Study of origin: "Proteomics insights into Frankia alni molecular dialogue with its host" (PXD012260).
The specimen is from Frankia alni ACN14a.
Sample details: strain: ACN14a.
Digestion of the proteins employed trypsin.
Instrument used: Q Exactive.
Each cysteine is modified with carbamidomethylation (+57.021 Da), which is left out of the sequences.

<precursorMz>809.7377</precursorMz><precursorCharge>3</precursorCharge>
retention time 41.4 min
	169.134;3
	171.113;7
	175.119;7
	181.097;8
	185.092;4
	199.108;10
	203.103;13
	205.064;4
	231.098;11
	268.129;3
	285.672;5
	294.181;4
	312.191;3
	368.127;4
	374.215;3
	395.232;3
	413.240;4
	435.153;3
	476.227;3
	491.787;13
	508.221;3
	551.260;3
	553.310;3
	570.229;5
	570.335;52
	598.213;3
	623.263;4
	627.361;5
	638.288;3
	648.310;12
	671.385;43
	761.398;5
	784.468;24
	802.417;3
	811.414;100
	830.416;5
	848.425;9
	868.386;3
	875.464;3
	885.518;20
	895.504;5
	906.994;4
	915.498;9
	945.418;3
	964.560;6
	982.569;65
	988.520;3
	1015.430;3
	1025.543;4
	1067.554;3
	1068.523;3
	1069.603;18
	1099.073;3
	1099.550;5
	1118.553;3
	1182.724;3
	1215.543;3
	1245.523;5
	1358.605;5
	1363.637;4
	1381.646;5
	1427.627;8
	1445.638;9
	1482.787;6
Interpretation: TEM(ox)GYPLHGQDLSPTITPVQAR
Confidence in the match: confident, 99%
Other possibilities: nothing close
Modifications: oxidation on M3 | Formula: C105H167N29O35S | From protein: Aminomethyltransferase (gcvT, Q0RFF6) | Location: 234-255 | Taxon: Frankia alni | Measured neutral mass: 2426.191 Da
Fragment annotation: 175.119 = y1; 374.215 = y3; 570.335 = y5; 285.672 = y5++; 671.385 = y6; 784.468 = y7; 885.518 = y8; 982.569 = y9; 491.787 = y9++; 1069.603 = y10; 1482.787 = y14; 915.498 = y17++; 1025.543 = y19++; 231.098 = b2; 435.153 = b4; 598.213 = b5; 945.418 = b8; 1245.523 = b11; 623.263 = b11++; 1358.605 = b12; 1445.638 = b13; 553.310 = y5-NH3; 964.560 = y9-H2O; 906.994 = y17-NH3++; 988.520 = y18-NH3++; 1381.646 = b13-CH4SO; 1427.627 = b13-H2O; 203.103 = a2; 171.113 = int(PT-CO); 181.097 = int(PT-H2O); 185.092 = int(SP); 199.108 = int(PT); 205.064 = int(M(ox)G); 294.181 = int(PTI-H2O); 312.191 = int(PTI); 368.127 = int(M(ox)GY); 413.240 = int(PTIT); 648.310 = int(PLHGQD)